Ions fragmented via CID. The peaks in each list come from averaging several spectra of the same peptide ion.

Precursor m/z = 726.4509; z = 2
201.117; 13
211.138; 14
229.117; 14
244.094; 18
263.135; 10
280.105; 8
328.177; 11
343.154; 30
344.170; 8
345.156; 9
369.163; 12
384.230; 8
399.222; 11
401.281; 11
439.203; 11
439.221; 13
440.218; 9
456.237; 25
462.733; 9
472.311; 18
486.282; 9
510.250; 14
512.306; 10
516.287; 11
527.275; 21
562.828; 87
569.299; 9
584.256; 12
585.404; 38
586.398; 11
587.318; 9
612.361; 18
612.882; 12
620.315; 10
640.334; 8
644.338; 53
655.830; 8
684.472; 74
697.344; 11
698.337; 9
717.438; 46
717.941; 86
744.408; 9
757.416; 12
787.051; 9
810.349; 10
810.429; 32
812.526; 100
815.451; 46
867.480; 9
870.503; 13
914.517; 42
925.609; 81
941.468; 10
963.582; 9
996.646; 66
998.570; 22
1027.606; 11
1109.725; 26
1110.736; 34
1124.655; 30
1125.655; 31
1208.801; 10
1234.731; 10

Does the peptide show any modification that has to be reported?
Modifications to report: none.

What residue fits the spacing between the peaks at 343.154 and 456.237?
The gap equals 113.083 and corresponds to leucine or isoleucine (L/I), which has a residue mass of 113.084.

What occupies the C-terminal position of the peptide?
It is arginine (R).

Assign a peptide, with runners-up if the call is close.
1) QDVLALQVIALLR | 0.99

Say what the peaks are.
244.094 [b2], 328.177 [int(DVL)], 343.154 [b3], 399.222 [int(DVLA)], 401.281 [y3], 439.221 [b4-NH3], 456.237 [b4], 472.311 [y4], 510.250 [b5-NH3], 527.275 [b5], 585.404 [y5], 586.398 [y5 isotope], 684.472 [y6], 717.438 [prec-H2O²⁺], 717.941 [prec-NH3²⁺], 812.526 [y7], 867.480 [b8], 925.609 [y8], 996.646 [y9], 1109.725 [y10], 1110.736 [y10 isotope], 1208.801 [y11]

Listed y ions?
y3, y4, y5, y6, y7, y8, y9, y10 and y11.